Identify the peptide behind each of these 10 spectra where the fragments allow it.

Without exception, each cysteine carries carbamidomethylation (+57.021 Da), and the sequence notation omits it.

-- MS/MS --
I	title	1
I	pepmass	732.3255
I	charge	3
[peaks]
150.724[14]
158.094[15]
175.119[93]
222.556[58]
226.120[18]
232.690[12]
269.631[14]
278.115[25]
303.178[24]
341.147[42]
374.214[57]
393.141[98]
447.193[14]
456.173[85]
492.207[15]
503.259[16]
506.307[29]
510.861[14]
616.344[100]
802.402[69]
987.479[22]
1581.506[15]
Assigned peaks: y1 +R at 175.119, y3 +GA at 303.178, y4 +A at 374.214, y5 +E at 503.259, y6 +L at 616.344, y8 +AD at 802.402, y10 +GQ at 987.479, b2 +YN at 278.115, b3 +D at 393.141, b4 +V at 492.207, y1-NH3 at 158.094, internal-PGA at 226.120, internal-PGAD at 341.147, internal-PGADD at 456.173
Candidates:
  YNDVNPGADDFGQADLEAGAR - 0.99
Mods: none | Chemical formula: C92H135N27O36 | Calculated mass: 2193.9563 Da | Backbone bonds with an ion: 10 of 20 | Taxon: Sordaria macrospora | Residues whose order the peaks leave open: Y1-N2, N5-F11, G12-Q13, A14-D15, G19-A20

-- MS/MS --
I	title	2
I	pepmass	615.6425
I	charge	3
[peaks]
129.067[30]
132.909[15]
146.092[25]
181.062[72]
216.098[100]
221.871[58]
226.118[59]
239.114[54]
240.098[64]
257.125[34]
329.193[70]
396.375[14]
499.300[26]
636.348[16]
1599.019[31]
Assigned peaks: y12(2+) at 636.348, b3 +QAG at 257.125, b3-H2O at 239.114, b3-NH3 at 240.098
Candidates:
  QAGETSEAPINGQRTGTK - 0.60
  another sequence or form - 0.40

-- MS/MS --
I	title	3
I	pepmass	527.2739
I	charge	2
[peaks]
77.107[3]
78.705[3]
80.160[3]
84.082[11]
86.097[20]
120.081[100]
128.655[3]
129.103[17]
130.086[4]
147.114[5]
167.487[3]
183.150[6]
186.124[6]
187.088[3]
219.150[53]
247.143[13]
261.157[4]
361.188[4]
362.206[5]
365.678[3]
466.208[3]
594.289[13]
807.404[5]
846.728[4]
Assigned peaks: y1 +K at 147.114, y3 +GG at 261.157, y4 +T at 362.206, y6 +TM at 594.289, y8 +NV at 807.404, b2 +FV at 247.143, b3 +N at 361.188, y1-H2O at 129.103, y1-NH3 at 130.086, y2-H2O at 186.124, a2 at 219.150, imm K-NH3 at 84.082, imm F at 120.081
Candidates:
  FVNVTMTGGK - 0.99
Mods: none | Chemical formula: C46H76N12O14S | Calculated mass: 1052.5325 Da | Backbone bonds with an ion: 6 of 9 | Taxon: Sordaria macrospora | Residues whose order the peaks leave open: F1-V2, T5-M6

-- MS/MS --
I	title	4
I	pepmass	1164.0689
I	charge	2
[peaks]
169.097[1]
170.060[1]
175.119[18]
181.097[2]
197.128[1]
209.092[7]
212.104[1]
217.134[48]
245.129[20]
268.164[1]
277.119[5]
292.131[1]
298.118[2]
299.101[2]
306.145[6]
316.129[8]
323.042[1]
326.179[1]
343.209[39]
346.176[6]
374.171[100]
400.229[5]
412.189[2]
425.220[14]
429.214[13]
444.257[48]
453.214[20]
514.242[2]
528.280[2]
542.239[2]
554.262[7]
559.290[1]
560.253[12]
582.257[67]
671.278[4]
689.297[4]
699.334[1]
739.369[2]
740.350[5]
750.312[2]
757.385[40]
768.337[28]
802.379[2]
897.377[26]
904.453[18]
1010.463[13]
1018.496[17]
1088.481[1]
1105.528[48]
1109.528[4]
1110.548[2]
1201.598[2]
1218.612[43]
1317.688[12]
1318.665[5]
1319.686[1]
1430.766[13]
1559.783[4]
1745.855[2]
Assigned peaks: y1 +R at 175.119, y3 +PA at 343.209, y4 +T at 444.257, y7 +PTD at 757.385, y8 +F at 904.453, y9 +N at 1018.496, y10 +S at 1105.528, y11 +L at 1218.612, y12 +V at 1317.688, y13 +L at 1430.766, b2 +[Gln->pyro-Glu]-QP at 209.092, b3 +P at 306.145, b4 +F at 453.214, b5 +E at 582.257, b6 +W at 768.337, b7 +E at 897.377, b8 +L at 1010.463, b9 +V at 1109.528, y3-NH3 at 326.179, y7-H2O at 739.369, a2 at 181.097, a4 at 425.220, a5 at 554.262, internal-PA at 169.097, internal-PF-CO at 217.134, internal-PF at 245.129, internal-FE at 277.119, internal-EW-H2O at 298.118, internal-EW at 316.129, internal-FPT at 346.176, internal-PFE at 374.171, internal-WEL at 429.214, internal-WELV at 528.280, internal-PFEW at 560.253, internal-PFEWE at 689.297, internal-PFEWEL at 802.379
Candidates:
  [Gln->pyro-Glu]-QPPFEWELVLSNFPTDTPAR - 0.99
Mods: cyclisation to pyroglutamate on the N-terminus | Chemical formula: C109H155N25O32 | Calculated mass: 2326.1270 Da | Backbone bonds with an ion: 15 of 19 | Taxon: Sordaria macrospora | Residues whose order the peaks leave open: Q1-P2, P14-D16, P18-A19

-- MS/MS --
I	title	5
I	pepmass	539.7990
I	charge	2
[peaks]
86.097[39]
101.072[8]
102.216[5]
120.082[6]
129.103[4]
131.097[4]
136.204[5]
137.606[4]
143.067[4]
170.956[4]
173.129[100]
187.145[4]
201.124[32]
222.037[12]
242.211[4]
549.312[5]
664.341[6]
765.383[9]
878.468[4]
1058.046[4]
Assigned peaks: y4 at 549.312, y5 +D at 664.341, y6 +T at 765.383, y7 +L at 878.468, b2 +TV at 201.124, a2 at 173.129, imm L/I at 86.097, imm F at 120.082
Candidates:
  TVLTDINFR - 0.99
Mods: none | Chemical formula: C48H79N13O15 | Calculated mass: 1077.5819 Da | Backbone bonds with an ion: 4 of 8 | Taxon: Sordaria macrospora | Residues whose order the peaks leave open: T1-V2, I6-R9

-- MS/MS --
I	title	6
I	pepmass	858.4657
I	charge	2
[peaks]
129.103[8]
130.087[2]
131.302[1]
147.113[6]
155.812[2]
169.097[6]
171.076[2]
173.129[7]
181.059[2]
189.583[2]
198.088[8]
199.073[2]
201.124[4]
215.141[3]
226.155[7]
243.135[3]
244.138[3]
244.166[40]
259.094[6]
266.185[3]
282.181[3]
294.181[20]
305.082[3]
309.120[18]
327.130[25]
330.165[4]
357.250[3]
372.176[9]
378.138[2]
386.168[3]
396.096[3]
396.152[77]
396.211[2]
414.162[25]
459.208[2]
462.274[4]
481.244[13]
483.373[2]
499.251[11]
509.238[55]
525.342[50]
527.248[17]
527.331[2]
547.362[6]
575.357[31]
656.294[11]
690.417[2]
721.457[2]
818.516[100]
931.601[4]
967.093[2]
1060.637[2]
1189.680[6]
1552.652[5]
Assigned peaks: y1 +K at 147.113, y2 +P at 244.166, y3 +L at 357.250, y5 +PA at 525.342, y7 +PV at 721.457, y8 +P at 818.516, y9 +L at 931.601, y10 +E at 1060.637, y11 +E at 1189.680, b2 +[Gln->pyro-Glu]-QS at 199.073, b3 +Q at 327.130, b4 +S at 414.162, b5 +I at 527.248, b6 +E at 656.294, y1-H2O at 129.103, y1-NH3 at 130.087, y2-H2O at 226.155, b2-H2O at 181.059, b3-H2O at 309.120, b4-H2O at 396.152, b5-H2O at 509.238, a2 at 171.076, a4 at 386.168, a5 at 499.251, internal-PA at 169.097, internal-SI-CO at 173.129, internal-SI at 201.124, internal-IE-CO at 215.141, internal-IE at 243.135, internal-EE at 259.094, internal-PAL at 282.181, internal-PPV at 294.181, internal-SIE at 330.165, internal-IEE at 372.176, internal-SIEE at 459.208, internal-PPVPA at 462.274, internal-PPVPAL at 575.357
Candidates:
  [Gln->pyro-Glu]-QSQSIEELPPVPALPK - 0.99
Mods: cyclisation to pyroglutamate on the N-terminus | Chemical formula: C78H126N18O25 | Calculated mass: 1714.9142 Da | Backbone bonds with an ion: 12 of 15 | Taxon: Sordaria macrospora | Residues whose order the peaks leave open: Q1-S2, P10-V11, P12-A13

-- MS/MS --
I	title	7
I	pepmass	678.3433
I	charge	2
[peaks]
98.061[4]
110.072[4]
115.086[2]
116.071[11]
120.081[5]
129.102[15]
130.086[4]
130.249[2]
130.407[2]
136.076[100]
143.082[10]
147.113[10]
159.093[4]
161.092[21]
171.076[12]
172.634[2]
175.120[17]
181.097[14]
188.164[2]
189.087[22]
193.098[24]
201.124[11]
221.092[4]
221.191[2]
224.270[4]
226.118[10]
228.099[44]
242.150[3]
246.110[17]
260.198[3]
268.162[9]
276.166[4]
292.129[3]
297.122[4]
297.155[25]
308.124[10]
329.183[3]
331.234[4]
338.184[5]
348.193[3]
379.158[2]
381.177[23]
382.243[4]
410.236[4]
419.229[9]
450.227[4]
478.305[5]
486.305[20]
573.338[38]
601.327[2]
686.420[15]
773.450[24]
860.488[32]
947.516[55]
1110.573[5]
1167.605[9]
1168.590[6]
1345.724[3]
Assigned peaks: y1 +R at 175.120, y2 +T at 276.166, y4 +PI at 486.305, y5 +S at 573.338, y6 +I at 686.420, y7 +S at 773.450, y8 +S at 860.488, y9 +S at 947.516, y10 +Y at 1110.573, y11 +G at 1167.605, b2 +TS at 189.087, b3 +G at 246.110, b2-H2O at 171.076, b3-H2O at 228.099, a2 at 161.092, internal-GY-CO at 193.098, internal-SI at 201.124, internal-GY at 221.092, internal-SGY at 308.124, imm Y at 136.076
Candidates:
  TSGYSSSISPITR - 0.99
Mods: none | Chemical formula: C57H94N16O22 | Calculated mass: 1354.6729 Da | Backbone bonds with an ion: 10 of 12 | Taxon: Sordaria macrospora | Residues whose order the peaks leave open: T1-S2, P10-I11

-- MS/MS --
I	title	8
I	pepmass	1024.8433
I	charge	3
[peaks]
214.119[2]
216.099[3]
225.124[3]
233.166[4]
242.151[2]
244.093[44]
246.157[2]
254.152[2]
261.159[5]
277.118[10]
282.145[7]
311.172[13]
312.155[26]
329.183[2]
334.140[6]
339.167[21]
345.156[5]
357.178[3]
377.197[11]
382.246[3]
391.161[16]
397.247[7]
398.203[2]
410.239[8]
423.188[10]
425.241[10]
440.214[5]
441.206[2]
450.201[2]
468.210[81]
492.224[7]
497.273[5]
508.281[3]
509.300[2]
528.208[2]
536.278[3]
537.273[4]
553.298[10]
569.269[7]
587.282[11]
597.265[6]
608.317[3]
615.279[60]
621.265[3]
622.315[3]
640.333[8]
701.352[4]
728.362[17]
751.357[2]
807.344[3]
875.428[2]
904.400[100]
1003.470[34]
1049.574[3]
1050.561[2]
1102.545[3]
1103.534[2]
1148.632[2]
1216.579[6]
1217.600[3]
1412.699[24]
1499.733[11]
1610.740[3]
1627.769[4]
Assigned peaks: y2 +AR at 246.157, y3 +M at 377.197, y4 +D at 492.224, y5 +E at 621.265, y6 +W at 807.344, y7 +P at 904.400, y8 +V at 1003.470, y9 +V at 1102.545, y10 +N at 1216.579, y12 +PV at 1412.699, y13 +S at 1499.733, b2 +QI at 242.151, b2-NH3 at 225.124, b3-NH3 at 282.145, b4-NH3 at 339.167, b5-NH3 at 468.210, b6-NH3 at 615.279, b7-NH3 at 728.362, b8-NH3 at 875.428, internal-VN at 214.119, internal-QS at 216.099, internal-FL-CO at 233.166, internal-GGE at 244.093, internal-FL at 261.159, internal-EF at 277.118, internal-PVN at 311.172, internal-PVD at 312.155, internal-IQS at 329.183, internal-GEF at 334.140, internal-DIQ at 357.178, internal-GGEF at 391.161, internal-SPVN at 398.203, internal-PVNV at 410.239, internal-PVDI at 425.241, internal-PWED at 528.208, internal-EFLF at 537.273, internal-PVDIQ at 553.298, internal-PVDIQS at 640.333
Candidates:
  QIGGEFLFEPVDIQSPVNVVPWEDMAR - 0.99
Mods: none | Chemical formula: C140H210N34O42S | Calculated mass: 3071.5063 Da | Backbone bonds with an ion: 12 of 26 | Taxon: Sordaria macrospora | Residues whose order the peaks leave open: Q1-I2, G3-Q14, P16-V17, A26-R27

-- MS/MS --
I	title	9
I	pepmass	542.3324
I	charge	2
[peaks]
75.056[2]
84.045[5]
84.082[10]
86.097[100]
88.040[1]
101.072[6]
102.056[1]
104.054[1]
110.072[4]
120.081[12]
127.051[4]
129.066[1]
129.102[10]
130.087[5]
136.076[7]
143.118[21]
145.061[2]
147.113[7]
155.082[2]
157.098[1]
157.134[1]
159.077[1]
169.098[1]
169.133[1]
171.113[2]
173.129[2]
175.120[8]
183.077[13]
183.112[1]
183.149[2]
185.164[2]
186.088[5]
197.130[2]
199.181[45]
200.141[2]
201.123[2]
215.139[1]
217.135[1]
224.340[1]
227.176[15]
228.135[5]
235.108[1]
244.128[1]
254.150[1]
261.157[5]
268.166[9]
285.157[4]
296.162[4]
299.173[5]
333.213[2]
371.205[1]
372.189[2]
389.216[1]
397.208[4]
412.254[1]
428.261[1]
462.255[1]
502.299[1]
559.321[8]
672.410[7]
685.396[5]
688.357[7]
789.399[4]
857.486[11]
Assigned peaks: y1 +K at 147.113, y2 +N at 261.157, y3 +Q at 389.216, y4 +L at 502.299, y5 +G at 559.321, y6 +L at 672.410, y8 +GQ at 857.486, b2 +LL at 227.176, b4 +GQ at 412.254, y1-H2O at 129.102, y1-NH3 at 130.087, y2-NH3 at 244.128, y3-H2O at 371.205, y3-NH3 at 372.189, a2 at 199.181, internal-LG-CO at 143.118, internal-LG at 171.113, internal-GQ at 186.088, internal-LGQ at 299.173, imm Q-NH3 at 84.045, imm K-NH3 at 84.082, imm L/I at 86.097, imm Q at 101.072
Candidates:
  LLGQLGLQNK - 0.90
Mods: none | Chemical formula: C48H86N14O14 | Calculated mass: 1082.6448 Da | Backbone bonds with an ion: 7 of 9 | Taxon: Sordaria macrospora | Residues whose order the peaks leave open: G3-Q4

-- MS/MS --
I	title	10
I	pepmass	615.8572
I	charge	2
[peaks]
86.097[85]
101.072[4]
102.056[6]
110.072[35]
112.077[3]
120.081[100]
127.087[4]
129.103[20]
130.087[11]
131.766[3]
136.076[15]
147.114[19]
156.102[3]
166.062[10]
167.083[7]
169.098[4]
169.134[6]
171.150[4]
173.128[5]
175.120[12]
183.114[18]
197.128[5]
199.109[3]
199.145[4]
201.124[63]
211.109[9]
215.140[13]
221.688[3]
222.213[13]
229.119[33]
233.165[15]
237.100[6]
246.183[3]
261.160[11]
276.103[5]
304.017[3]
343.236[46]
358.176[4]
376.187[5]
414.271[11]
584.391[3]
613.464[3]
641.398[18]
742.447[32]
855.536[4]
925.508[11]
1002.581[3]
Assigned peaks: y1 +K at 147.114, y2 +V at 246.183, y3 +P at 343.236, y4 +A at 414.271, y7 +GGL at 641.398, y8 +T at 742.447, y9 +L at 855.536, b2 +EV at 229.119, b3 +F at 376.187, y1-H2O at 129.103, y1-NH3 at 130.087, b2-H2O at 211.109, b3-H2O at 358.176, a1 at 102.056, a2 at 201.124, internal-AP at 169.098, internal-PV-CO at 169.134, internal-PV at 197.128, internal-LT at 215.140, internal-FL-CO at 233.165, internal-FL at 261.160, imm L/I at 86.097, imm F at 120.081
Candidates:
  EVFLTGGLAPVK - 0.99
Mods: none | Chemical formula: C58H95N13O16 | Calculated mass: 1229.7020 Da | Backbone bonds with an ion: 8 of 11 | Taxon: Sordaria macrospora | Residues whose order the peaks leave open: E1-V2, G6-L8

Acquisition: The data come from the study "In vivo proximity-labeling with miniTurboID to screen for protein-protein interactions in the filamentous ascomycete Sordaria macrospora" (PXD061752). The specimen is from Sordaria macrospora. Proteins were digested with trypsin. Recorded on Q Exactive HF. These are deconvoluted peaks, so an ion of higher charge, the precursor included, can appear at its 1+ m/z.